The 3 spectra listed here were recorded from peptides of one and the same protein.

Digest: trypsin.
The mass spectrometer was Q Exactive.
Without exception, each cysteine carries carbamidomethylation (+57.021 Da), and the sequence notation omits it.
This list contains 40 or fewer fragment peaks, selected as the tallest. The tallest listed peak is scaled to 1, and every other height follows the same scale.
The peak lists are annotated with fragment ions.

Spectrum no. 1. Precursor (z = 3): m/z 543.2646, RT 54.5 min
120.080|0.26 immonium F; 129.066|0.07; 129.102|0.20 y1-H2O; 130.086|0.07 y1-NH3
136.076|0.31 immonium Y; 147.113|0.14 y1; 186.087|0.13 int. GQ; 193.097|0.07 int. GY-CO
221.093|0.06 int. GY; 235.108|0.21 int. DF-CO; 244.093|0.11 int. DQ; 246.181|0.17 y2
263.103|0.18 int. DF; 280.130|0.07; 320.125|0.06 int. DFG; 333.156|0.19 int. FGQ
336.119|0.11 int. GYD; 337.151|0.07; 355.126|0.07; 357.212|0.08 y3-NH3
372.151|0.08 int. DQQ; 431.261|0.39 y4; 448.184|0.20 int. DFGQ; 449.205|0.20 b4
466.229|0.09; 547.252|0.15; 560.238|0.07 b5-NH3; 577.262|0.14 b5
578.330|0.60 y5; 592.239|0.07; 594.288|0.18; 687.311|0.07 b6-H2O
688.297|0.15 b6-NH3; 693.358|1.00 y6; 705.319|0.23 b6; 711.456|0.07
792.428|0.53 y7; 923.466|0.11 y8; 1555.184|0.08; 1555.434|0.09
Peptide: IGYDQQMVDFGQVK
How sure: 99%

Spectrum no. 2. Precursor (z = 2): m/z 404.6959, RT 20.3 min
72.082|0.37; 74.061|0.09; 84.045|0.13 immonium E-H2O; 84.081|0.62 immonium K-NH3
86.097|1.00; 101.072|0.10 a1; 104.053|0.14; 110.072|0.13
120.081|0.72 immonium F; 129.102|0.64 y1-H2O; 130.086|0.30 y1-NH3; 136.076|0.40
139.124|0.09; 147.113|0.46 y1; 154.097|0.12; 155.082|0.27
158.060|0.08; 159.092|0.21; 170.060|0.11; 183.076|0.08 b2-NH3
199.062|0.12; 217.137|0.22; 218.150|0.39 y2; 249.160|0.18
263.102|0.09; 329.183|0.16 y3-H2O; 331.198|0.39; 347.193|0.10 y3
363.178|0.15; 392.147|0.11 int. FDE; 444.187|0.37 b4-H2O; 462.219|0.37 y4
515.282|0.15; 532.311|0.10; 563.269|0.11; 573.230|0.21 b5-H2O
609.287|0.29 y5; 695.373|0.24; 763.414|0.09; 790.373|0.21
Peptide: QAFDEAK
How sure: 99%

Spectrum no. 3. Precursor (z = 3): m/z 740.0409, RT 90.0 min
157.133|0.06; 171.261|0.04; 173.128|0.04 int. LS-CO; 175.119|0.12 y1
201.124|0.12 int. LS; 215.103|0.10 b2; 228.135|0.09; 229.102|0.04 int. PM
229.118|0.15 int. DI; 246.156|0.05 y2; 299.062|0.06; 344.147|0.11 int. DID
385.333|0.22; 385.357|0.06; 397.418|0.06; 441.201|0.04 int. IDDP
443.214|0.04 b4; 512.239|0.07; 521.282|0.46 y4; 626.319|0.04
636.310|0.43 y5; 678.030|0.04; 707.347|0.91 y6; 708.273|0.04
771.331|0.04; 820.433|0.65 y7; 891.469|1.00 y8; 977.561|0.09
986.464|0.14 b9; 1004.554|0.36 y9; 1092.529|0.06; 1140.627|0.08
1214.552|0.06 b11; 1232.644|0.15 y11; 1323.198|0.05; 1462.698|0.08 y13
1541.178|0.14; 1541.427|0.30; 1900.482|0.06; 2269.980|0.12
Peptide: VDIDLSIDDPMLALADQFAR
How sure: 99%

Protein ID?
(R)-2-hydroxyglutaryl-CoA dehydratase subunit beta (hgdB, A0A0B7GRP3, Treponema phagedenis).

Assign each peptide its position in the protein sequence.
VDIDLSIDDPMLALADQFAR (272-291), QAFDEAK (342-348), IGYDQQMVDFGQVK (354-367).

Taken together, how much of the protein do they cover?
41 of its 382 residues (11%).